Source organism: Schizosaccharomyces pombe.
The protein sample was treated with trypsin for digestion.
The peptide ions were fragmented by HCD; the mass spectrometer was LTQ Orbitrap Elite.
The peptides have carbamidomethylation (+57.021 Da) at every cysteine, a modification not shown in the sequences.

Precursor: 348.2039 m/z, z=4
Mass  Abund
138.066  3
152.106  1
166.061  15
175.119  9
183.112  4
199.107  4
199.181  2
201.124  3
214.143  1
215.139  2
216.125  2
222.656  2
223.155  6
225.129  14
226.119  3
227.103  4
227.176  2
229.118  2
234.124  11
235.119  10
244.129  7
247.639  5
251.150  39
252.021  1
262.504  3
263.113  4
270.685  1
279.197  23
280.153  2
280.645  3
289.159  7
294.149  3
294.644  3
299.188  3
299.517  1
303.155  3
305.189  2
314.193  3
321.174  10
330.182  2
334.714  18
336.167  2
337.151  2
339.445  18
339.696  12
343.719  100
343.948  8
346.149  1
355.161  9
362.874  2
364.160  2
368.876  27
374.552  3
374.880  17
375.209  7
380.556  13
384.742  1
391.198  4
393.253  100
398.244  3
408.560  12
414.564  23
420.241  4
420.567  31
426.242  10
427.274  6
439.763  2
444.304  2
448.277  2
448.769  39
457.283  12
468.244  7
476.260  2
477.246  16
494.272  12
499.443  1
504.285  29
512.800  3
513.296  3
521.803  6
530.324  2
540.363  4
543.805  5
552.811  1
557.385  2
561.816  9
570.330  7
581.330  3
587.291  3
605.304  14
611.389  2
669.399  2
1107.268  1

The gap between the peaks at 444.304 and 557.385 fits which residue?
The gap is 113.081, which matches leucine or isoleucine (L/I), residue mass 113.084.

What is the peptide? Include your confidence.
IHPEQVELLRR
Confidence in the match: 99%

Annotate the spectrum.
y1 175.12 | int. PE-CO 199.11 | int. LL-CO 199.18 | int. VE-CO 201.12 | y3-NH3^2+ 214.14 | y3^2+ 222.66 | a2 223.16 | int. PE 227.10 | int. LL 227.18 | int. VE 229.12 | int. HP 235.12 | b2 251.15 | y6^3+ 262.50 | y4-NH3^2+ 270.69 | y4^2+ 279.20 | b5-H2O^2+ 294.15 | b5-NH3^2+ 294.64 | b5^2+ 303.16 | y7^3+ 305.19 | y2-NH3 314.19 | y5-H2O^2+ 334.71 | int. PEQ-H2O 337.15 | y5^2+ 343.72 | prec-NH3^4+ 343.95 | int. HPE-H2O 346.15 | int. PEQ 355.16 | int. HPE 364.16 | y9^3+ 380.56 | y6-NH3^2+ 384.74 | y6^2+ 393.25 | y10^3+ 426.24 | y3-NH3 427.27 | y3 444.30 | y7-H2O^2+ 448.28 | y7-NH3^2+ 448.77 | y7^2+ 457.28 | b4 477.25 | y8-H2O^2+ 512.80 | y8-NH3^2+ 513.30 | y8^2+ 521.80 | y4-NH3 540.36 | y4 557.39 | y9-NH3^2+ 561.82 | y9^2+ 570.33 | b5-H2O 587.29 | b5 605.30 | y5-NH3 669.40